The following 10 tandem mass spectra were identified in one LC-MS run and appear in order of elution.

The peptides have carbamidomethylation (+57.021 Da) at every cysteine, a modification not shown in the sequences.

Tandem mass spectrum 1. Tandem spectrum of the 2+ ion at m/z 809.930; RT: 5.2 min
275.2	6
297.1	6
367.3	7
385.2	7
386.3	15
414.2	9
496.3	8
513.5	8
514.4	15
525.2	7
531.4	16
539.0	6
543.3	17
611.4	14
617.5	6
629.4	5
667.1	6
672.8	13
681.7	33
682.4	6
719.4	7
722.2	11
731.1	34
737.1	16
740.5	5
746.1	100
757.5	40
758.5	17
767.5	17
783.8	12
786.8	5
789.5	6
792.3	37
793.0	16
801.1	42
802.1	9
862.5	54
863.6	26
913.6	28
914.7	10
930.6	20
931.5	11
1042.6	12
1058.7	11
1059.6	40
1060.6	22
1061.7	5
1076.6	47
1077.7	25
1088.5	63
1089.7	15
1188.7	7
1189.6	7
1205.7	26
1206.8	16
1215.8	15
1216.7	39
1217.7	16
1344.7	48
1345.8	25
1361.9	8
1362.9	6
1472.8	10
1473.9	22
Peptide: SAVGVEYRPEQQKK
How sure: very strong
Fragment assignments: b_10 = 1088.5, b_8 = 862.5, b_12 = 1344.7, y_8 = 1076.6, precursor-H2O(2+) = 801.1, y_8-NH3 = 1059.6, y_6 = 757.5, b_11 = 1216.7, y_12(2+) = 731.1, y_11(2+) = 681.7, y_7 = 913.6, b_8+i = 863.6, y_9 = 1205.7, y_8+i = 1077.7, b_12+i = 1345.8, y_8-NH3+i = 1060.6, b_6 = 543.3, y_6+i = 758.5, b_13(2+) = 737.1, y_4 = 531.4, b_11+i = 1217.7, y_9+i = 1206.8, a_5 or y_3-NH3 = 386.3, y_4-NH3 = 514.4, y_8-H2O = 1058.7, b_13 = 1472.8, y_7+i = 914.7, b_5 = 414.2, y_11 = 1361.9, y_3-H2O = 385.2, b_6-H2O = 525.2, y_11+i = 1362.9, b_4-H2O = 297.1, y_2 = 275.2, y_8(2+) = 539.0, y_6-NH3 = 740.5

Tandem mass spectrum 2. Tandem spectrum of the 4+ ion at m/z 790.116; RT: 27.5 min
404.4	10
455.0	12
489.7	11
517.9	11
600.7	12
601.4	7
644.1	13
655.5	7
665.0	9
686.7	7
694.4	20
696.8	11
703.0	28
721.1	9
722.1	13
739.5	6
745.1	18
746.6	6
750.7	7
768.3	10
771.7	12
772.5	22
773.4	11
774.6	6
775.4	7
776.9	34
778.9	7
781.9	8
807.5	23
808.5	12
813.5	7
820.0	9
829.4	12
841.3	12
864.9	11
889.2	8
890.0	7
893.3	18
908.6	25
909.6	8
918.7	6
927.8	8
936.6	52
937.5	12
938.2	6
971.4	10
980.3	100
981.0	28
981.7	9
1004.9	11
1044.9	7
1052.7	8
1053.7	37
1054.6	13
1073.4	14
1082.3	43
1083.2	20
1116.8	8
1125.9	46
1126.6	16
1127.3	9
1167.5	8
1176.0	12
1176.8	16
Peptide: RYGPGYITSGFSSENTLGYTHM[Oxidation]VHDSHK
How sure: strong
Fragment assignments: y_17(2+) = 980.3, y_16(2+) = 936.6, y_20(2+) = 1125.9, y_19(2+) = 1082.3, y_18(2+) = 1053.7, y_18(3+) = 703.0, b_8 = 908.6, b_7 = 807.5, b_6 = 694.4, y_15(2+) = 893.3, b_12(2+) = 644.1, b_7+i = 808.5, y_21(2+) = 1176.0, b_11(2+) = 600.7, b_8(2+) = 455.0, y_13(2+) = 771.7, b_7(2+) = 404.4, y_12(2+) = 721.1, b_10 = 1052.7, b_8+i = 909.6

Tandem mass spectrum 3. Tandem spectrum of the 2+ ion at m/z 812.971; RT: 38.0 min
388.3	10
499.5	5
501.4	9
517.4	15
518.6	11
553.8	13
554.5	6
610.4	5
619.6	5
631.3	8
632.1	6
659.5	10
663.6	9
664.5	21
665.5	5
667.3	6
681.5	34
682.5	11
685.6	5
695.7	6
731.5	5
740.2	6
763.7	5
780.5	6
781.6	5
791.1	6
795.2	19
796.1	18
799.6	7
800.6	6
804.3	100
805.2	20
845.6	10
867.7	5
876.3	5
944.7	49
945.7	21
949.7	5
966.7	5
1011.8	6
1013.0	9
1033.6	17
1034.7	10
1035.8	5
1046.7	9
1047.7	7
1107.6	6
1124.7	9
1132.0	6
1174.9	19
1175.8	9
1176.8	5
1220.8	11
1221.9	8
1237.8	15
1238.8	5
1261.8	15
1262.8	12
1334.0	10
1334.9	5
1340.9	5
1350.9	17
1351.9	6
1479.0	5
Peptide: QRLPADVSVSAILQK
How sure: very strong
Fragment assignments: precursor-H2O(2+) = 804.3, y_9 = 944.7, b_6 = 681.5, b_6-NH3 = 664.5, y_9+i = 945.7, b_13 = 1350.9, b_12 = 1237.8, b_12-NH3 = 1220.8, b_6+i = 682.5, y_6 = 659.5, y_3 = 388.3, y_8 = 845.6, b_11 = 1124.7, y_4 = 501.4, b_6-H2O = 663.6, b_12-NH3+i = 1221.9, b_11-NH3 = 1107.6, b_13+i = 1351.9, b_7 = 780.5, y_5-H2O = 554.5, b_6-NH3+i = 665.5, y_13 = 1340.9, b_9 = 966.7, b_12+i = 1238.8, b_9-NH3 = 949.7

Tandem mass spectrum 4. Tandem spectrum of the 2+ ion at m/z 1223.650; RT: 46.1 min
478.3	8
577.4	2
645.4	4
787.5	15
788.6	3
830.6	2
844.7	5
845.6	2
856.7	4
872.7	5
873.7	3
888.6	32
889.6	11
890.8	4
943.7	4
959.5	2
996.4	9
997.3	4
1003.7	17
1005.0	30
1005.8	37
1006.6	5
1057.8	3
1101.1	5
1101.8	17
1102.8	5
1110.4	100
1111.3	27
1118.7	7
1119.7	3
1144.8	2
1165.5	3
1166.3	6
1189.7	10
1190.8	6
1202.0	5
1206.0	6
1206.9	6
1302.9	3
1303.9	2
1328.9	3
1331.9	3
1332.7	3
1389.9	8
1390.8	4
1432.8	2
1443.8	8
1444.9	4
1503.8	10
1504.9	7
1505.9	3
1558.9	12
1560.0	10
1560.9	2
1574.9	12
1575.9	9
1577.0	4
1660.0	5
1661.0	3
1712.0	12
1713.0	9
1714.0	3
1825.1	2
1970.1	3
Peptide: VQPLPSLHANSLADDTPLVTTTR
How sure: very strong
Fragment assignments: y_21(2+) = 1110.4, y_8 = 888.6, y_19(2+) = 1005.0, y_9 = 1003.7, y_7 = 787.5, b_15 = 1558.9, y_16 = 1712.0, y_15 = 1574.9, y_8+i = 889.6, b_15+i = 1560.0, y_11 = 1189.7, y_14 = 1503.8, y_19-H2O(2+) = 996.4, y_16+i = 1713.0, y_15+i = 1575.9, y_13 = 1389.9, b_14 = 1443.8, y_4 = 478.3, y_10 = 1118.7, y_14+i = 1504.9, y_11+i = 1190.8, a_8 = 844.7, b_8 = 872.7, b_16 = 1660.0, y_16(2+) = 856.7, b_14+i = 1444.9, y_13+i = 1390.8, b_9 = 943.7, y_12 = 1302.9, y_10+i = 1119.7, b_8+i = 873.7, b_10 = 1057.8, y_7+i = 788.6, b_16+i = 1661.0, b_13 = 1328.9, y_12+i = 1303.9, y_17 = 1825.1, y_5 = 577.4, b_11 = 1144.8

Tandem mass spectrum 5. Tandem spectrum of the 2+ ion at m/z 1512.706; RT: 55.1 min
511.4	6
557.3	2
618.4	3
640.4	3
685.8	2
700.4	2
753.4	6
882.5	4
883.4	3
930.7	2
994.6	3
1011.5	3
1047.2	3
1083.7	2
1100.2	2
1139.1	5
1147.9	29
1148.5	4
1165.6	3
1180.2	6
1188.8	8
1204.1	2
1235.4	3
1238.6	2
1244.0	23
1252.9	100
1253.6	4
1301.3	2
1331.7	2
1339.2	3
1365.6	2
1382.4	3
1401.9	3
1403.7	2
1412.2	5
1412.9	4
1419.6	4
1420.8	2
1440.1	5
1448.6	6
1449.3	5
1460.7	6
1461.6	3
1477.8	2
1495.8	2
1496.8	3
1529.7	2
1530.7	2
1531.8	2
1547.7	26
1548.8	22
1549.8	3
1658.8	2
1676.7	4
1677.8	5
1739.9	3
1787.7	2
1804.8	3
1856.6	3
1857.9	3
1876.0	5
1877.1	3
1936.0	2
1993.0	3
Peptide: SNFGDPLPSSFAQEPYFEEEIEAHRK
How sure: very strong
Fragment assignments: y_21(2+) = 1252.9, y_19(2+) = 1147.9, y_12 = 1547.7, y_21-H2O(2+) or y_21-NH3(2+) = 1244.0, y_12+i = 1548.8, y_6 = 753.4, y_4 = 511.4, y_15 = 1876.0, y_24(2+) = 1412.2, y_7 = 882.5, y_13 = 1676.7, y_15+i = 1877.1, y_5 = 640.4, y_15-H2O = 1857.9, y_7+i = 883.4, y_8 = 1011.5, y_14 = 1804.8, y_12-NH3 = 1530.7, y_12-H2O = 1529.7, y_13-H2O = 1658.8, y_12-NH3+i = 1531.8

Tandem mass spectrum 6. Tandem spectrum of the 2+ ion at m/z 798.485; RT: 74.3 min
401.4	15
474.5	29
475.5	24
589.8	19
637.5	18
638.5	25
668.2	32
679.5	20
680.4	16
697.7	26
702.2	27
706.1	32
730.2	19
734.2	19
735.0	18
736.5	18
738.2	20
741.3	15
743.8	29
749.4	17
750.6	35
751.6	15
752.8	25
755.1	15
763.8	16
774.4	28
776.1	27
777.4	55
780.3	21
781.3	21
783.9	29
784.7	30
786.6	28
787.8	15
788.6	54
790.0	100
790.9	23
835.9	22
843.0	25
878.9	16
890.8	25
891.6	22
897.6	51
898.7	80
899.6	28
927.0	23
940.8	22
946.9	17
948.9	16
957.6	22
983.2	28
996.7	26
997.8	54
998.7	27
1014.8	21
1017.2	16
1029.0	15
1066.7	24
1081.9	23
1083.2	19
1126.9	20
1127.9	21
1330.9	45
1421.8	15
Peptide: RTVLPLSWLELLR
How sure: strong
Fragment assignments: b_9 = 1066.7, b_7-H2O = 749.4, b_12 = 1421.8, y_3 = 401.4

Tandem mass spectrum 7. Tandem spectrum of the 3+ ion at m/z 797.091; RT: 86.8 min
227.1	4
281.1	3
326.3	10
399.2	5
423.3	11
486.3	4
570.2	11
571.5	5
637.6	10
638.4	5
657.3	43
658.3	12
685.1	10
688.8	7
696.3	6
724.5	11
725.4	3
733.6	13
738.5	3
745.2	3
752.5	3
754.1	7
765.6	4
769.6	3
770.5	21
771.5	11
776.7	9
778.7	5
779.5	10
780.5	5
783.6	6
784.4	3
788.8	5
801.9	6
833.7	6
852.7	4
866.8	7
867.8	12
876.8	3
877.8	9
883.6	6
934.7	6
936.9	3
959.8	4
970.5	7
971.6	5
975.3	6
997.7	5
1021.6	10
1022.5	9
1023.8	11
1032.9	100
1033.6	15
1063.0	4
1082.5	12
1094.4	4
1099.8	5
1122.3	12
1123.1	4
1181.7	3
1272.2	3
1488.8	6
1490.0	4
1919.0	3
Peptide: LLVPDVSPLSPTAESLLSM[Oxidation]FEK
How sure: very strong
Fragment assignments: y_19(2+) = 1032.9, y_5 = 657.3, y_6 = 770.5, b_21(2+) = 1122.3, y_20(2+) or y_9-NH3 = 1082.5, y_5+i = 658.3, b_7 = 724.5, y_4 = 570.2, y_6+i = 771.5, y_3 = 423.3, y_19-H2O(2+) = 1023.8, y_12(2+) = 685.1, b_3 = 326.3, b_10 = 1021.6, y_8 = 970.5, b_15(2+) = 754.1, b_9 = 934.7, y_7 = 883.6, b_15-H2O = 1488.8, y_15(2+) = 833.7, y_8+i = 971.6, b_15-H2O+i = 1490.0, b_7+i = 725.4

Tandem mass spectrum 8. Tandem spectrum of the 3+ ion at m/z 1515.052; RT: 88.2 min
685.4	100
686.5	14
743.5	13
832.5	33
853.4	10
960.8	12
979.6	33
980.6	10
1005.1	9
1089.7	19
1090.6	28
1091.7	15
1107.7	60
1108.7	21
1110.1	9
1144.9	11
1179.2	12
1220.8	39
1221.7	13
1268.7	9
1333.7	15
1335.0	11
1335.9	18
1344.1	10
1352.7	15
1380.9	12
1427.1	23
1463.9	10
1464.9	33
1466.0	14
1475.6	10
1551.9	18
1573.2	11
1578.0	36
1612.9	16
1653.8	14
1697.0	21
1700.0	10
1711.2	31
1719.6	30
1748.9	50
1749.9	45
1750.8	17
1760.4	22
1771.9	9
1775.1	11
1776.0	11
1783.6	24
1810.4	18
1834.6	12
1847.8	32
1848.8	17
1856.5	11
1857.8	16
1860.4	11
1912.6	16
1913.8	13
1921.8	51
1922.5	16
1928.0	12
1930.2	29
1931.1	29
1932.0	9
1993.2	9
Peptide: TYSHPPQLTPTQLSFNDINSMYCVGNDELIQFFPEGLGGR
How sure: strong
Fragment assignments: y_7 = 685.4, y_10 = 1107.7, y_16 = 1748.9, y_16+i = 1749.9, y_11 = 1220.8, y_14 = 1578.0, b_13 = 1464.9, y_9 = 979.6, y_8 = 832.5, y_30(2+) = 1711.2, b_33(2+) = 1930.2, y_10-NH3 = 1090.6, b_25(2+) = 1427.1, y_10+i = 1108.7, y_10-H2O = 1089.7, y_32(2+) = 1810.4, b_14 = 1551.9, b_12-H2O or y_12 = 1333.7, y_10-NH3+i = 1091.7, y_7+i = 686.5, b_13+i = 1466.0, y_11+i = 1221.7, b_17 = 1928.0, b_32(2+) = 1856.5, y_9+i = 980.6, b_22(2+) = 1268.7

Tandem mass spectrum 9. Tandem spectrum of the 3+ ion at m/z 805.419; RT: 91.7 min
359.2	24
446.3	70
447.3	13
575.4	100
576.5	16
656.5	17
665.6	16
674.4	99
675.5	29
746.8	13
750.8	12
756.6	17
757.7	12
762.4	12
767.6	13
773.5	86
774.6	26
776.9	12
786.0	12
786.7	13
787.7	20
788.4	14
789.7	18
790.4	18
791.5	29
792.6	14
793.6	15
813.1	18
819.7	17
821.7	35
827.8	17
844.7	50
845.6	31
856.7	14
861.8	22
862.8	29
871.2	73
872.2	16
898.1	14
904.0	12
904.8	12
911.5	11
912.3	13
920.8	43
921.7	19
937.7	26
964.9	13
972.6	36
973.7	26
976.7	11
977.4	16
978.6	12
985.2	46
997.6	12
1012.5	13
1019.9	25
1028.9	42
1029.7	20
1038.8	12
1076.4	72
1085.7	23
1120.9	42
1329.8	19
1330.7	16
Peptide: KLYDTTSYEEVIQAVVESIAR
How sure: strong
Fragment assignments: y_5 = 575.4, y_6 = 674.4, y_7 = 773.5, b_15(2+) = 871.2, y_4 = 446.3, y_8 = 844.7, b_17(2+) = 985.2, b_16(2+) = 920.8, b_20(2+) = 1120.9, b_18(2+) = 1028.9, y_9 = 972.6, b_14(2+) = 821.7, y_8+i = 845.6, b_7-H2O = 791.5, y_6+i = 675.5, y_7+i = 774.6, y_9+i = 973.7, y_3 = 359.2, y_10 = 1085.7, b_11 = 1329.8, b_11-H2O(2+) or y_6-H2O = 656.5, y_5+i = 576.5, b_11+i = 1330.7, b_11(2+) = 665.6, b_7-H2O+i = 792.6, y_4+i = 447.3, b_13(2+) = 786.0, b_13-H2O(2+) = 776.9, b_16-H2O(2+) = 911.5

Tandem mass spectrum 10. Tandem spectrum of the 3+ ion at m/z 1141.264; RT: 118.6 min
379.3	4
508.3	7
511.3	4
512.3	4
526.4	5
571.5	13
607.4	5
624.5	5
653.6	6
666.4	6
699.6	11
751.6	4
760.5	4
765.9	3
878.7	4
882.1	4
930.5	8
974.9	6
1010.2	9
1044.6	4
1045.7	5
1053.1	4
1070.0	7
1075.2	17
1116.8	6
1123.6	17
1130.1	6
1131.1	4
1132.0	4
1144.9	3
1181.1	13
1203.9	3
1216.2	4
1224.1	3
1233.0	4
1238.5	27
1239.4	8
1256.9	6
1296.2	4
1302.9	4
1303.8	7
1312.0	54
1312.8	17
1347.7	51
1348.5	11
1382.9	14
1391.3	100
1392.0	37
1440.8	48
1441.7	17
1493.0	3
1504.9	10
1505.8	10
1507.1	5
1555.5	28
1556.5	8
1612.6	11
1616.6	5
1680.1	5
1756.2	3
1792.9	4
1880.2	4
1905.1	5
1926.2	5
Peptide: QALTEVSAFDVLEAADLFAQAFSNALKPAVER
How sure: strong
Fragment assignments: y_24(2+) = 1312.0, y_29(2+) = 1555.5, y_23(2+) = 1238.5, y_5 = 571.5, y_22(2+) = 1181.1, y_6 = 699.6, y_28(2+) = 1504.9, y_19(2+) = 1010.2, y_18(2+) = 974.9, b_5-NH3 = 526.4, b_6-H2O = 624.5, b_10-H2O = 1044.6, b_17-H2O(2+) = 878.7, y_14(2+) = 751.6

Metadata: Species sampled: Trypanosoma brucei brucei TREU927. Reduction (TCEP), alkylation (iodoacetamide), Lys-C and trypsin digestion, Sep-Pak tC18 cleanup; LC-MS/MS on LTQ Orbitrap Elite, 120,000 resolution MS1, ion trap fragmentation. The sample was digested using trypsin. The instrument was LTQ Orbitrap Elite. Low-resolution MS/MS; allow 0.5 m/z on fragment masses.